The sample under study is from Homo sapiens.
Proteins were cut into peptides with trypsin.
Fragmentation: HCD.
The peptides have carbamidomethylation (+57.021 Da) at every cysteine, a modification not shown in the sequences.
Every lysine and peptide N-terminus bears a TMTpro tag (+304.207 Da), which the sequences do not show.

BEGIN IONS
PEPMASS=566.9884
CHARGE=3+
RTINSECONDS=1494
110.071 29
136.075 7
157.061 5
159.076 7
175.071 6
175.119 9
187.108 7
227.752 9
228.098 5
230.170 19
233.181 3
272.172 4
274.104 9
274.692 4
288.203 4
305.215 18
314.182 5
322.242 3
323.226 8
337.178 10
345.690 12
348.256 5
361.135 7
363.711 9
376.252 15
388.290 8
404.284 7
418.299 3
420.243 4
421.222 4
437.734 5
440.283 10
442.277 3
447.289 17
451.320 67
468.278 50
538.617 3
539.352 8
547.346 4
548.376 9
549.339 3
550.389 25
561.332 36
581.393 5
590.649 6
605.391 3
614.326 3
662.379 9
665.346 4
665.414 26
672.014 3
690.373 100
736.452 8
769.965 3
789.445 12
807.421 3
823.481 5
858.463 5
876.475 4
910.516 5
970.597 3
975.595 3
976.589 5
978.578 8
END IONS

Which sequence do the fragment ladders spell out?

The precursor m/z of 566.9884 at charge 3+ translates to a neutral mass of 1697.943 Da.

The y series goes from the C-terminus, and its starting value is water plus a proton (19.018):
y1 451.320: +432.302 = K(+304.21)
y2 550.389: +99.069 = V
y3 665.414: +115.025 = D
y4 736.452: +71.038 = A
y5 823.481: +87.029 = S
y6 910.516: +87.035 = S
From: last y ion; to: whole peptide (MH+); difference: 788.43 = residues not identified by this step

In the b series, reading runs from the N-terminus and begins at a proton (1.007):
b1 376.252: +375.245 = A with the terminal +304.21
b2 447.289: +71.037 = A
b3 561.332: +114.043 = N
b4 690.373: +129.041 = E
b5 789.445: +99.072 = V
b6 876.475: +87.030 = S

It matches AANEVSSADVK, which is 1697.945 Da by calculation.

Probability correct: 99%
Peaks accounted for: {"690.373": "b4", "451.320": "y1", "561.332": "b3", "665.414": "y3", "550.389": "y2", "305.215": "intact tag", "447.289": "b2", "376.252": "b1", "789.445": "b5", "662.379": "a4", "274.104": "internal-SAD", "736.452": "y4", "159.076": "internal-SA", "361.135": "internal-SSAD", "187.108": "internal-VS", "175.071": "internal-SS", "157.061": "internal-SS-18", "910.516": "y6", "823.481": "y5", "858.463": "b6-18", "348.256": "a1", "876.475": "b6"}